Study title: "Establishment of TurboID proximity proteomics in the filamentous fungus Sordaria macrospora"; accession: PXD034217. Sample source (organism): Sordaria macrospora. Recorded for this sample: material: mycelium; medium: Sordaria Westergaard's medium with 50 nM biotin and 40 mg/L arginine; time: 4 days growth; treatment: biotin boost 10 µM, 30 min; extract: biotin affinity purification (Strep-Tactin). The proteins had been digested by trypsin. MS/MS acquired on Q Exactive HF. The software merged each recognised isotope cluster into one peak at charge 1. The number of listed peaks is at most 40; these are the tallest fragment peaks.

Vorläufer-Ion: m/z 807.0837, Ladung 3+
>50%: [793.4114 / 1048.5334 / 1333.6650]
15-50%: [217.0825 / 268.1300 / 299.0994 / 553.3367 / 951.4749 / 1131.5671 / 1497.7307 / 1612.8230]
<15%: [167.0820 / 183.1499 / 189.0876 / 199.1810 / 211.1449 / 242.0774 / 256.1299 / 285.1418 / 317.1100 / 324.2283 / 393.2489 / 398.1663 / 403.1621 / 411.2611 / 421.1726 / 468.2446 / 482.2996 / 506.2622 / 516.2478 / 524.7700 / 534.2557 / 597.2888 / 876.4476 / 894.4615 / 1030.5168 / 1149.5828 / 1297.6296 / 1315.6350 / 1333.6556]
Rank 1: SEFGLPILSAAPSTPGTPVESSFK (probable)
Mass error: -1.1 ppm
Explained intensity: 72%
Interpreted peaks: y4+ at 468.2446, y5+ at 597.2888, y7+ at 793.4114, y8+ at 894.4615, y9+ at 951.4749, y10+ at 1048.5334, y10++ at 524.7700, y11+ at 1149.5828, y13+ at 1333.6650, b2+ at 217.0825, b4+ at 421.1726, b5+ at 534.2557, y8-H2O+ at 876.4476, y10-H2O+ at 1030.5168, y11-H2O+ at 1131.5671, b4-H2O+ at 403.1621, b5-H2O+ at 516.2478, a2+ at 189.0876, a5+ at 506.2622, int(LP-CO) at 183.1499, int(LP) at 211.1449, int(APS) at 256.1299, int(LPI) at 324.2283, int(PILS) at 411.2611, int(PILSA) at 482.2996, int(PILSAA) at 553.3367